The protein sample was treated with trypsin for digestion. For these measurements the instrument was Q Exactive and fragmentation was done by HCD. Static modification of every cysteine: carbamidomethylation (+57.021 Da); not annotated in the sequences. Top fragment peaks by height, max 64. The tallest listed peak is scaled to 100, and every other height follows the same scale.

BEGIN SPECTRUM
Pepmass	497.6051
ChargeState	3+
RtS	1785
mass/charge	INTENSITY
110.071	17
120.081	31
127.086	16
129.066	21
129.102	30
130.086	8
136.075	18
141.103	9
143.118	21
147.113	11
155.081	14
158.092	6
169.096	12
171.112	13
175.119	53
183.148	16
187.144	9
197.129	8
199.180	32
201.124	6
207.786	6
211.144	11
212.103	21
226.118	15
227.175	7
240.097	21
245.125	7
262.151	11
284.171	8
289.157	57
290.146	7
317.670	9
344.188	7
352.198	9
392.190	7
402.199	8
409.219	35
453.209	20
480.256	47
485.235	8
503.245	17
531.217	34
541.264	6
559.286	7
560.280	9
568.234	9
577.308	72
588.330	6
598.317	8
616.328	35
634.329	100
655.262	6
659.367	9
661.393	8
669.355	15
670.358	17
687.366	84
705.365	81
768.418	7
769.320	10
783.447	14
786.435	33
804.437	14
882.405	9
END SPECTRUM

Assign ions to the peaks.
175.119  y1 +R
262.151  y2 +S
409.219  y3 +F
480.256  y4 +A
577.308  y5 +P
289.157  y5++
634.329  y6 +G
317.670  y6++
705.365  y7 +A
804.437  y8 +V
402.199  b4
503.245  b5 +T
616.328  b6 +L
687.366  b7 +A
344.188  b7++
786.435  b8 +V
158.092  y1-NH3
245.125  y2-NH3
392.190  y3-NH3
560.280  y5-NH3
485.235  b5-H2O
598.317  b6-H2O
669.355  b7-H2O
768.418  b8-H2O
588.330  a6
659.367  a7
127.086  int GP-CO
129.066  int AG
141.103  int PA-CO
143.118  int AV-CO
155.081  int GP
169.096  int PA
171.112  int AV
226.118  int AGP
120.081  F immonium

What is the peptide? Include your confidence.
KTGDTLAVAGPAFSR (0.99)

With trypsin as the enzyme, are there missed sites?
The enzyme failed to cut after K1, giving a count of 1.

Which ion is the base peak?
m/z 634.329: y6, the last 6 residues (GPAFSR), charge 1+.

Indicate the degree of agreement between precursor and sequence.
Referenced to the computed m/z of 497.6036, the error is +3.1 ppm.

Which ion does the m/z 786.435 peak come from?
You are looking at b8 at m/z 786.435, which corresponds to the first 8 residues (KTGDTLAV), charge 1+.